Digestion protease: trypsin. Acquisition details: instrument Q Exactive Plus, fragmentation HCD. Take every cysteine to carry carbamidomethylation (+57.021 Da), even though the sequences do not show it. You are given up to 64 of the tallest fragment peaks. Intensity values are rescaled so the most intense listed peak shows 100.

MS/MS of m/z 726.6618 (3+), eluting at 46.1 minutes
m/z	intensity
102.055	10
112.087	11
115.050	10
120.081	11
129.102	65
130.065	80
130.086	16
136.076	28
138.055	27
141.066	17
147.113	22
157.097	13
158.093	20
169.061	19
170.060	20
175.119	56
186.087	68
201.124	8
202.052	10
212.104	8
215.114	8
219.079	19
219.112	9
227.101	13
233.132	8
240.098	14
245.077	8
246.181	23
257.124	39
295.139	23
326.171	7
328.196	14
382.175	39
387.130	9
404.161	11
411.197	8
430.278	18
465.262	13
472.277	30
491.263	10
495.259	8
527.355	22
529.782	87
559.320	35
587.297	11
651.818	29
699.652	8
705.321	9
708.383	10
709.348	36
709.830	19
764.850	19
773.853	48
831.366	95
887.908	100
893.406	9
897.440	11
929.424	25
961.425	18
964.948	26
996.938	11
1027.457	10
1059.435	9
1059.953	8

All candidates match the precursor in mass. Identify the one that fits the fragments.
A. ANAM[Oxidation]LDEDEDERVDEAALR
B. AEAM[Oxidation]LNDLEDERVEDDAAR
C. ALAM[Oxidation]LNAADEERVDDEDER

Option: A; peptide: ANAM[Oxidation]LDEDEDERVDEAALR. Matched b and y ions stand at 15 for A, 1 for B and 1 for C.

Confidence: 0.99
Peak annotations: 887.908 is y15²⁺; 831.366 is y14²⁺; 529.782 is y9²⁺; 186.087 is b2; 175.119 is y1; 773.853 is y13²⁺; 257.124 is b3; 559.320 is y5; 651.818 is y11²⁺; 964.948 is y17-CH4SO²⁺; 929.424 is y16-CH4SO²⁺; 158.093 is a2; 169.061 is b2-NH3; 764.850 is y13-H2O²⁺; 219.079 is internal AM[Oxidation]; 961.425 is y16²⁺; 430.278 is y4; 240.098 is b3-NH3; 465.262 is y8²⁺; 996.938 is y17²⁺; 587.297 is y10²⁺; 404.161 is b4; 112.087 is imm R-NH3; 102.055 is imm E; 387.130 is b4-NH3; 705.321 is precursor-CH4SO³⁺; 245.077 is internal DE